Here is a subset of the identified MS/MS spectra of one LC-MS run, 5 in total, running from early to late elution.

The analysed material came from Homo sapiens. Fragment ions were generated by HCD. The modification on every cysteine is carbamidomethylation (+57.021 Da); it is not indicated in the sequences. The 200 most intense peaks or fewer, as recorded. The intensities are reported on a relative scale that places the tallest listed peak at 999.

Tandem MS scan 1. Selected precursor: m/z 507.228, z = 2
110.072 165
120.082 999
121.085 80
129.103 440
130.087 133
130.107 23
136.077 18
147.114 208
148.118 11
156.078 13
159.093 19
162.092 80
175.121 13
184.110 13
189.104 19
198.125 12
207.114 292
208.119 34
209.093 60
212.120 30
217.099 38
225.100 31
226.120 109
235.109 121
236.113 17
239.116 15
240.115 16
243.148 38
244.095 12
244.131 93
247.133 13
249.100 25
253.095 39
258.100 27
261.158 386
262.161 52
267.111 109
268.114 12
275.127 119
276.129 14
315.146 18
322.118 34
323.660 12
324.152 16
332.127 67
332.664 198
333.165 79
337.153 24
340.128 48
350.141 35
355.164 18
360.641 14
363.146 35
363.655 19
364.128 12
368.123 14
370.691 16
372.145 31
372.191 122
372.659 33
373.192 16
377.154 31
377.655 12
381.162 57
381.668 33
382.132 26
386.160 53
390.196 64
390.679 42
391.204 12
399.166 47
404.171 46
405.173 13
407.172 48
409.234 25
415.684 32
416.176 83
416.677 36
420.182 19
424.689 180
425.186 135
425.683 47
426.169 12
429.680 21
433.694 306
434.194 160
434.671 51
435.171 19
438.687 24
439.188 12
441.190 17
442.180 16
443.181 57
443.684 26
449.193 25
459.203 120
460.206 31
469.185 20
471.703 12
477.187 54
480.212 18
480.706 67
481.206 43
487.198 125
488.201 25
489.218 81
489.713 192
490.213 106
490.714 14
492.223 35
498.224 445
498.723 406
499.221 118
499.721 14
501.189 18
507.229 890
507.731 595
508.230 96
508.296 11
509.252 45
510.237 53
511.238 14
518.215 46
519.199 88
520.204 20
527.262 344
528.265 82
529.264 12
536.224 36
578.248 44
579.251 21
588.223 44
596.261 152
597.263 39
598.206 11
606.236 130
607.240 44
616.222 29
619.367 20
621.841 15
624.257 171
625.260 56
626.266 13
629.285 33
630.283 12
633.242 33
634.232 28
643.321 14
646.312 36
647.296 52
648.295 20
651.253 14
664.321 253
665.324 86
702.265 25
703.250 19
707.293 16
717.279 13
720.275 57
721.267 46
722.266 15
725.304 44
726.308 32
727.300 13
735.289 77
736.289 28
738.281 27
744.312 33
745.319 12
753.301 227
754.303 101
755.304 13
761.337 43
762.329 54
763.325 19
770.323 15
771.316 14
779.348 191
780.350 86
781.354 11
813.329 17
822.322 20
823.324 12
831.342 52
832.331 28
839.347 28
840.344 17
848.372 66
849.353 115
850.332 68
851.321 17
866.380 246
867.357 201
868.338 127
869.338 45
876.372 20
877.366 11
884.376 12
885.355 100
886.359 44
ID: FSDHHENK
Match confidence: high
Other possibilities: none found
Share of listed intensity explained: 74%
Peak annotations:
110.072 → immonium H
120.082 → immonium F
121.085 → immonium F isotope
129.103 → y1-H2O
130.087 → y1-NH3
130.107 → y1-H2O isotope
147.114 → y1
148.118 → y1 isotope
207.114 → a2
208.119 → a2 isotope
217.099 → b2-H2O
225.100 → DH-CO internal
235.109 → b2
236.113 → b2 isotope
239.116 → HE-CO internal
243.148 → y2-H2O
244.095 → EN internal
244.131 → y2-NH3
247.133 → HH-CO internal
249.100 → HE-H2O internal
253.095 → DH internal
261.158 → y2
262.161 → y2 isotope
267.111 → HE internal
268.114 → HE internal isotope
275.127 → HH internal
276.129 → HH internal isotope
322.118 → SDH-H2O internal
323.660 → y5-H2O²⁺
324.152 → y5-NH3²⁺
332.127 → b3-H2O
332.664 → y5²⁺
333.165 → y5²⁺ isotope
340.128 → SDH internal
350.141 → b3
372.191 → y3-H2O
373.192 → y3-H2O isotope
377.154 → b6²⁺
377.655 → b6²⁺ isotope
381.668 → y6-NH3²⁺
386.160 → HHE-H2O internal
404.171 → HHE internal
405.173 → HHE internal isotope
424.689 → y7-H2O²⁺
433.694 → y7²⁺
434.194 → y7²⁺ isotope
459.203 → a4
460.206 → a4 isotope
469.185 → b4-H2O
477.187 → SDHH internal
487.198 → b4
488.201 → b4 isotope
498.224 → precursor-H2O²⁺
498.723 → precursor-H2O²⁺ isotope
499.221 → precursor-H2O²⁺ 2nd isotope
499.721 → precursor-H2O²⁺ 3rd isotope
507.229 → precursor²⁺
507.731 → precursor²⁺ isotope
508.230 → precursor²⁺ 2nd isotope
509.252 → y4-H2O
510.237 → y4-NH3
511.238 → y4-NH3 isotope
518.215 → HHEN internal
519.199 → DHHE internal
520.204 → DHHE internal isotope
527.262 → y4
528.265 → y4 isotope
529.264 → y4 2nd isotope
596.261 → a5
597.263 → a5 isotope
624.257 → b5
625.260 → b5 isotope
626.266 → b5 2nd isotope
646.312 → y5-H2O
647.296 → y5-NH3
648.295 → y5-NH3 isotope
664.321 → y5
665.324 → y5 isotope
725.304 → a6
726.308 → a6 isotope
735.289 → b6-H2O
736.289 → b6-H2O isotope
753.301 → b6
754.303 → b6 isotope
755.304 → b6 2nd isotope
761.337 → y6-H2O
762.329 → y6-NH3
779.348 → y6
780.350 → y6 isotope
781.354 → y6 2nd isotope
848.372 → y7-H2O
849.353 → y7-NH3
866.380 → y7

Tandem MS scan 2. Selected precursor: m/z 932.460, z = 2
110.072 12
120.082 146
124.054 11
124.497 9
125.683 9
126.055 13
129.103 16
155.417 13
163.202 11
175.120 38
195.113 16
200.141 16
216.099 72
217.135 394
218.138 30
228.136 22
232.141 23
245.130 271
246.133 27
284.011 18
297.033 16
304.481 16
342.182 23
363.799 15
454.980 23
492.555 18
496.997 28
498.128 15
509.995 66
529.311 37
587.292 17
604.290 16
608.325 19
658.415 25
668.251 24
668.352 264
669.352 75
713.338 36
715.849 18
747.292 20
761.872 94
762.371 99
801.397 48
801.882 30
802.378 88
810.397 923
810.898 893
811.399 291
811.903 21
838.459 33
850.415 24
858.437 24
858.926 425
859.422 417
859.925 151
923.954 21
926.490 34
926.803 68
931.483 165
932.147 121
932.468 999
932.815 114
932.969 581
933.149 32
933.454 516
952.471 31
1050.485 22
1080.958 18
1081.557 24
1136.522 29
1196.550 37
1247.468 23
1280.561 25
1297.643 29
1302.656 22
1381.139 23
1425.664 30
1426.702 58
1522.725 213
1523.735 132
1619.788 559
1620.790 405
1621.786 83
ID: FPPPGASEENGLPHTSAR
Match confidence: high
Other possibilities: none found
Share of listed intensity explained: 64%
Peak annotations:
110.072 → immonium H
120.082 → immonium F
175.120 → y1
195.113 → PP internal
216.099 → GAS internal
217.135 → a2
218.138 → a2 isotope
245.130 → b2
246.133 → b2 isotope
342.182 → b3
668.352 → y6
669.352 → y6 isotope
713.338 → y14²⁺
715.849 → b14²⁺
761.872 → y15²⁺
762.371 → y15²⁺ isotope
801.397 → y16-H2O²⁺
801.882 → y16-NH3²⁺
810.397 → y16²⁺
810.898 → y16²⁺ isotope
811.399 → y16²⁺ 2nd isotope
811.903 → y16²⁺ 3rd isotope
838.459 → y8
850.415 → y17-NH3²⁺
858.926 → y17²⁺
859.422 → y17²⁺ isotope
859.925 → y17²⁺ 2nd isotope
923.954 → precursor-NH3²⁺
1081.557 → y10
1196.550 → b12
1425.664 → y14
1522.725 → y15
1523.735 → y15 isotope
1619.788 → y16
1620.790 → y16 isotope
1621.786 → y16 2nd isotope

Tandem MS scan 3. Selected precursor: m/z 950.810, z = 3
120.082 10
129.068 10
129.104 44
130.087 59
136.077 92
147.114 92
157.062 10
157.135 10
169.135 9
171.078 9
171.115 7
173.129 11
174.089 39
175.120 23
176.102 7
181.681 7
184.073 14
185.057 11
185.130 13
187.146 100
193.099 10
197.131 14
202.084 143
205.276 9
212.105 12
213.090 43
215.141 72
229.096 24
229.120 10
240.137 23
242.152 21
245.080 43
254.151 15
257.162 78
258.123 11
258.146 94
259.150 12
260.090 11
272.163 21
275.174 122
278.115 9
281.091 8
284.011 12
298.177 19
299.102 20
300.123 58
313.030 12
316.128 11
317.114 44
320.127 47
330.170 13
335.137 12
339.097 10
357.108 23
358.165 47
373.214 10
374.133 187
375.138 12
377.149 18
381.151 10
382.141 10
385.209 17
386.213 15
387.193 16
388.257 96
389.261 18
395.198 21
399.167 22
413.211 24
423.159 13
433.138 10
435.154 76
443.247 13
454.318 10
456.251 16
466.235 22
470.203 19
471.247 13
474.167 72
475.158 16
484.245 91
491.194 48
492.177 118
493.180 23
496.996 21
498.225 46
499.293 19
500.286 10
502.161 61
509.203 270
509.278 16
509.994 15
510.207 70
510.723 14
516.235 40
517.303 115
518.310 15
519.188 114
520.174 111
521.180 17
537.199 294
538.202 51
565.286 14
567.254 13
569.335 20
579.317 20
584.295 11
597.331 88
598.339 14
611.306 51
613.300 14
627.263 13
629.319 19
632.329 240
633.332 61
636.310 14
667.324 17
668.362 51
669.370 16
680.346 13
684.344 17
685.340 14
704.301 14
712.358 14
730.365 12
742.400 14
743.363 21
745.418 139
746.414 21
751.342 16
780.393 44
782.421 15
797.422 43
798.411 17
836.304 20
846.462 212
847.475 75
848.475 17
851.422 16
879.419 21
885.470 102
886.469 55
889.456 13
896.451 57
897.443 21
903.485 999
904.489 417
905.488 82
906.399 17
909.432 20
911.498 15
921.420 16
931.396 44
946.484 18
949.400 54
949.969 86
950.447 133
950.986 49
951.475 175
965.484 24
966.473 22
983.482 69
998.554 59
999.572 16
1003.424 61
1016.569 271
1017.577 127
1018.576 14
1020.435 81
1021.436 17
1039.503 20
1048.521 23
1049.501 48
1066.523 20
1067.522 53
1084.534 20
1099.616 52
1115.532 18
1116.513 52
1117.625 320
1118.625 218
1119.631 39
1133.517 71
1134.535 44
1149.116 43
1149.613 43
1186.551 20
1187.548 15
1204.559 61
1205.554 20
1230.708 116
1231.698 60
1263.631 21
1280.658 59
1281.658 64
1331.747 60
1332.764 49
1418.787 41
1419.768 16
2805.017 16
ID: NSDGYPDSLALANNSTLTIGTIDEIQK
Match confidence: high
Other possibilities: none found
Share of listed intensity explained: 68%
Peak annotations:
129.104 → y1-H2O
130.087 → y1-NH3
136.077 → immonium Y
147.114 → y1
157.135 → LA-CO internal
171.115 → IG internal
174.089 → a2
184.073 → b2-H2O
185.057 → b2-NH3
185.130 → LA internal
187.146 → TL-CO internal
197.131 → TL-H2O internal
202.084 → b2
213.090 → PD internal
215.141 → TL internal
229.096 → NN internal
229.120 → ID internal
242.152 → IQ internal
245.080 → DE internal
254.151 → SLA-H2O internal
257.162 → y2-H2O
258.146 → y2-NH3
259.150 → y2-NH3 isotope
260.090 → SDG internal
272.163 → SLA internal
275.174 → y2
299.102 → b3-H2O
300.123 → PDS internal
316.128 → NNS internal
317.114 → b3
330.170 → TID internal
357.108 → b4-NH3
358.165 → IDE internal
373.214 → y6²⁺
374.133 → b4
375.138 → b4 isotope
387.193 → DSLA internal
388.257 → y3
389.261 → y3 isotope
471.247 → IDEI internal
484.245 → PDSLA internal
499.293 → y4-H2O
509.203 → a5
510.207 → a5 isotope
517.303 → y4
518.310 → y4 isotope
519.188 → b5-H2O
520.174 → b5-NH3
521.180 → b5-NH3 isotope
537.199 → b5
538.202 → b5 isotope
597.331 → PDSLAL internal
598.339 → PDSLAL internal isotope
632.329 → y5
633.332 → y5 isotope
745.418 → y6
746.414 → y6 isotope
846.462 → y7
885.470 → y8-H2O
886.469 → y8-H2O isotope
903.485 → y8
904.489 → y8 isotope
905.488 → y8 2nd isotope
998.554 → y9-H2O
1016.569 → y9
1017.577 → y9 isotope
1018.576 → y9 2nd isotope
1020.435 → b10
1021.436 → b10 isotope
1099.616 → y10-H2O
1117.625 → y10
1118.625 → y10 isotope
1119.631 → y10 2nd isotope
1133.517 → b11
1149.116 → y22-NH3²⁺
1149.613 → y22-NH3²⁺ isotope
1186.551 → b12-H2O
1187.548 → b12-H2O isotope
1204.559 → b12
1205.554 → b12 isotope
1230.708 → y11
1331.747 → y12
1418.787 → y13

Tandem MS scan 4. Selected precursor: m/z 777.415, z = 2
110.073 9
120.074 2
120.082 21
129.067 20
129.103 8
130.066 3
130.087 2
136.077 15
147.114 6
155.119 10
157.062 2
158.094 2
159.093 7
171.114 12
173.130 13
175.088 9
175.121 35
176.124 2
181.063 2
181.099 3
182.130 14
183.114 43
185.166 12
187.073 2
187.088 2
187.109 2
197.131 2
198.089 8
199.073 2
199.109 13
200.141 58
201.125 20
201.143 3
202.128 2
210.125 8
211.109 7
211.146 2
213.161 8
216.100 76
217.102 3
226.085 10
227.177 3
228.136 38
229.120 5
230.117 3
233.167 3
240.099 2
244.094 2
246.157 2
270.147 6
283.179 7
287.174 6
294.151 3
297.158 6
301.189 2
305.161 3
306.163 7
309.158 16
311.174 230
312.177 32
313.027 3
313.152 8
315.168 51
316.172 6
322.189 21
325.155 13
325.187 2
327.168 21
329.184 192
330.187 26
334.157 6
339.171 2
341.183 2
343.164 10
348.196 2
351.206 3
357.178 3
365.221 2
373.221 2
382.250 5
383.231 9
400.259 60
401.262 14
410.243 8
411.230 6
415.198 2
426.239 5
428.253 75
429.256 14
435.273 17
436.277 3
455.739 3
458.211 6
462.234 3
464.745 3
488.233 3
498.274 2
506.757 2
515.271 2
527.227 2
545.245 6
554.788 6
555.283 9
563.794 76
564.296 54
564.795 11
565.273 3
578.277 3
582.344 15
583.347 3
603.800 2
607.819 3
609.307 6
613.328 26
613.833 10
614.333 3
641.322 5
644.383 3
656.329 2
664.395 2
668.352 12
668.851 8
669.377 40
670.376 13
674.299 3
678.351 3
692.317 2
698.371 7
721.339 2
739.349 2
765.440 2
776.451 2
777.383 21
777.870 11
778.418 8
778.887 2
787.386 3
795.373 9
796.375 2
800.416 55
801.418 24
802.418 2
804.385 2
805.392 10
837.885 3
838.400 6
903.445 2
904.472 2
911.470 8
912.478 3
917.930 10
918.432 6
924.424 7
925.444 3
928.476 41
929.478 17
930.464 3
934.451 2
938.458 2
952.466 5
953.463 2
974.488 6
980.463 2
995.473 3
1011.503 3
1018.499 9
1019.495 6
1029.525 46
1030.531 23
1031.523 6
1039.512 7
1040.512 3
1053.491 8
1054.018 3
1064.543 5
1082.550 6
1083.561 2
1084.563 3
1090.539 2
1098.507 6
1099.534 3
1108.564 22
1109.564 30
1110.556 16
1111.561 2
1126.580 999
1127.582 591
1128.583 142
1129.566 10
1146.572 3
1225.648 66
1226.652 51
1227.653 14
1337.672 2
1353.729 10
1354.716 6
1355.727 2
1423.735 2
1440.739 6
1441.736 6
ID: ISQVPTQMSFLFR
Match confidence: high
Other possibilities: none found
Share of listed intensity explained: 85%
Peak annotations:
120.082 → immonium F
158.094 → y1-NH3
171.114 → PT-CO internal
173.130 → a2
175.121 → y1
176.124 → y1 isotope
181.099 → PT-H2O internal
183.114 → b2-H2O
197.131 → VP internal
198.089 → SQ-H2O internal
199.109 → PT internal
200.141 → QV-CO internal
201.125 → b2
201.143 → QV-CO internal isotope
202.128 → b2 isotope
216.100 → SQ internal
217.102 → SQ internal isotope
228.136 → QV internal
230.117 → TQ internal
297.158 → SQV-H2O internal
301.189 → a3
305.161 → y2-NH3
309.158 → PTQ-H2O internal
311.174 → b3-H2O
312.177 → b3-H2O isotope
315.168 → SQV internal
316.172 → SQV internal isotope
322.189 → y2
325.187 → QVP internal
327.168 → PTQ internal
329.184 → b3
330.187 → b3 isotope
348.196 → SFL internal
400.259 → a4
401.262 → a4 isotope
410.243 → b4-H2O
411.230 → b4-NH3
426.239 → QVPT internal
428.253 → b4
429.256 → b4 isotope
435.273 → y3
436.277 → y3 isotope
455.739 → y7-H2O²⁺
458.211 → PTQM internal
464.745 → y7²⁺
506.757 → y8-NH3²⁺
515.271 → y8²⁺
545.245 → PTQMS internal
554.788 → y9-H2O²⁺
555.283 → y9-NH3²⁺
563.794 → y9²⁺
564.296 → y9²⁺ isotope
564.795 → y9²⁺ 2nd isotope
582.344 → y4
583.347 → y4 isotope
613.328 → y10²⁺
613.833 → y10²⁺ isotope
614.333 → y10²⁺ 2nd isotope
668.352 → y11-H2O²⁺
668.851 → y11-H2O²⁺ isotope
669.377 → y5
670.376 → y5 isotope
692.317 → PTQMSF internal
800.416 → y6
801.418 → y6 isotope
802.418 → y6 2nd isotope
928.476 → y7
929.478 → y7 isotope
1029.525 → y8
1030.531 → y8 isotope
1108.564 → y9-H2O
1126.580 → y9
1127.582 → y9 isotope
1128.583 → y9 2nd isotope
1225.648 → y10
1226.652 → y10 isotope
1227.653 → y10 2nd isotope
1440.739 → y12
1441.736 → y12 isotope

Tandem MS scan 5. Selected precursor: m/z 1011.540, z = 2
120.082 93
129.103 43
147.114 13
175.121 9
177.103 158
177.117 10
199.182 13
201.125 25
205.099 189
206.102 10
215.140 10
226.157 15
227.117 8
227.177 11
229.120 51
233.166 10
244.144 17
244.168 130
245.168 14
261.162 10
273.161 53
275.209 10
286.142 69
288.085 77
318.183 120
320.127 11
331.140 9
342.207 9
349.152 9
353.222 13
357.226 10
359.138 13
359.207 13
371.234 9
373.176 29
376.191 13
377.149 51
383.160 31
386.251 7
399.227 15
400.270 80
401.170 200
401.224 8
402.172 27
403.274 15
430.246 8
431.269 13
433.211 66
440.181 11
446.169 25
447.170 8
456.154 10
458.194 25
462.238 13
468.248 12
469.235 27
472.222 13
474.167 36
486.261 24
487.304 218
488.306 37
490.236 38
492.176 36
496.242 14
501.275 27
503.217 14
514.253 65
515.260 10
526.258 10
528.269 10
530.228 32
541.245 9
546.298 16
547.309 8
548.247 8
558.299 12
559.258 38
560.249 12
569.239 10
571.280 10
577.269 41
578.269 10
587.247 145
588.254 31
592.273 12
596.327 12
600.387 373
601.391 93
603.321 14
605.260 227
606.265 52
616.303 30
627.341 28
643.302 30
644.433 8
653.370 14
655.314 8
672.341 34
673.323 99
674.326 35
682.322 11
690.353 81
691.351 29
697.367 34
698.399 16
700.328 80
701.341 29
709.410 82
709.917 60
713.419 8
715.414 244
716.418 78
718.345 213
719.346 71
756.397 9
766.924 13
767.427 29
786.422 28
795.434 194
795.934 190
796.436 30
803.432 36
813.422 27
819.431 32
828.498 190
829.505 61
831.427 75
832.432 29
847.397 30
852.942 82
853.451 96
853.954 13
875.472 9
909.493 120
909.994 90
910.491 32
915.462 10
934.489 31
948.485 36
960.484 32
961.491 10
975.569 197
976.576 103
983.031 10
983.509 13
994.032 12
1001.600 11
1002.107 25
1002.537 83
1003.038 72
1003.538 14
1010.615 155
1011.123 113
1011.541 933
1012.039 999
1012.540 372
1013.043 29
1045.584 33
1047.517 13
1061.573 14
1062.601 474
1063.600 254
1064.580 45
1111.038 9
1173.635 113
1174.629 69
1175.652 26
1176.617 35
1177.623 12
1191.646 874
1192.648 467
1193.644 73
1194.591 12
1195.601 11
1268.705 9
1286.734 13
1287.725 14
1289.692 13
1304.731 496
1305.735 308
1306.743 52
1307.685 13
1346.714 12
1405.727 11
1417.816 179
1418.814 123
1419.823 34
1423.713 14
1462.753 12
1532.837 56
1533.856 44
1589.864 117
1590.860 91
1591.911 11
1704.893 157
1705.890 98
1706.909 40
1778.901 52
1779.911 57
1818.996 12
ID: GFIDGDLIESFLDISRPK
Match confidence: high
Other possibilities: none found
Share of listed intensity explained: 83%
Peak annotations:
120.082 → immonium F
129.103 → y1-H2O
147.114 → y1
177.103 → a2
199.182 → LI-CO internal
201.125 → IS internal
205.099 → b2
206.102 → b2 isotope
226.157 → y2-H2O
227.177 → LI internal
229.120 → ID internal
233.166 → FI-CO internal
244.144 → SR internal
244.168 → y2
261.162 → FI internal
286.142 → IDG internal
288.085 → DGD internal
318.183 → b3
342.207 → DLI internal
357.226 → ISR internal
376.191 → FID internal
399.227 → GDLI internal
400.270 → y3
401.170 → IDGD internal
402.172 → IDGD internal isotope
433.211 → b4
462.238 → a5
472.222 → b5-H2O
487.304 → y4
488.306 → y4 isotope
490.236 → b5
577.269 → a6
578.269 → a6 isotope
587.247 → b6-H2O
588.254 → b6-H2O isotope
596.327 → y10²⁺
600.387 → y5
601.391 → y5 isotope
605.260 → b6
606.265 → b6 isotope
690.353 → a7
691.351 → a7 isotope
709.410 → y12²⁺
709.917 → y12²⁺ isotope
715.414 → y6
716.418 → y6 isotope
718.345 → b7
719.346 → b7 isotope
766.924 → y13²⁺
795.434 → y14²⁺
795.934 → y14²⁺ isotope
796.436 → y14²⁺ 2nd isotope
803.432 → a8
813.422 → b8-H2O
828.498 → y7
829.505 → y7 isotope
831.427 → b8
832.432 → b8 isotope
852.942 → y15²⁺
909.493 → y16²⁺
909.994 → y16²⁺ isotope
910.491 → y16²⁺ 2nd isotope
975.569 → y8
976.576 → y8 isotope
983.031 → y17²⁺
1002.537 → precursor-H2O²⁺
1003.038 → precursor-H2O²⁺ isotope
1003.538 → precursor-H2O²⁺ 2nd isotope
1011.541 → precursor²⁺
1012.039 → precursor²⁺ isotope
1012.540 → precursor²⁺ 2nd isotope
1013.043 → precursor²⁺ 3rd isotope
1045.584 → y9-NH3
1062.601 → y9
1063.600 → y9 isotope
1173.635 → y10-H2O
1174.629 → y10-H2O isotope
1191.646 → y10
1192.648 → y10 isotope
1193.644 → y10 2nd isotope
1304.731 → y11
1305.735 → y11 isotope
1306.743 → y11 2nd isotope
1417.816 → y12
1418.814 → y12 isotope
1419.823 → y12 2nd isotope
1532.837 → y13
1589.864 → y14
1590.860 → y14 isotope
1704.893 → y15
1705.890 → y15 isotope
1778.901 → b16
1779.911 → b16 isotope